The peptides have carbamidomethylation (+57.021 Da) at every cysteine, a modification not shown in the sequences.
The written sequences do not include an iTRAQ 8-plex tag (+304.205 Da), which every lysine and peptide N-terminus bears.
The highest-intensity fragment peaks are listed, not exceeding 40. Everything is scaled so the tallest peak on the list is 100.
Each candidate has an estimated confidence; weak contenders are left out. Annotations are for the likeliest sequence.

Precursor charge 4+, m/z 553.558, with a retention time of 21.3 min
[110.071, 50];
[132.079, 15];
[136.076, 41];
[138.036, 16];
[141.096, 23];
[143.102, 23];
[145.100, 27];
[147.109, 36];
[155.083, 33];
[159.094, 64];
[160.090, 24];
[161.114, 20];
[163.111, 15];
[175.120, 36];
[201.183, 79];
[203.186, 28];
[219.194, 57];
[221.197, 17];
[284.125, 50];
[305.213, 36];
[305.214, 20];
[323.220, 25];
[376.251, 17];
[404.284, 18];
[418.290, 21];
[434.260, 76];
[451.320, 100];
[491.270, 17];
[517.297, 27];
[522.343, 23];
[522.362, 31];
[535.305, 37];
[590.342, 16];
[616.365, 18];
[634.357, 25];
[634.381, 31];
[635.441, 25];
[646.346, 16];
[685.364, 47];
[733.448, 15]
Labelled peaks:
  284.125 int(PGE)
  305.214 intact tag
  434.260 b1
  451.320 y1
  517.297 b2-H2O
  522.362 y2
  535.305 b2
  616.365 b3-H2O
  634.381 b3
  635.441 y3
  733.448 b4
Possible sequences:
  ETVVESNMPGEVIAK 99%
Theoretical neutral mass: 2210.2078 Da | Precursor neutral mass: 2210.203 Da | Order not shown by the fragments: E5-V12

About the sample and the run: Biological source: Arachis hypogaea. Peptides were generated by digestion with trypsin. The instrument in this experiment was TripleTOF 5600.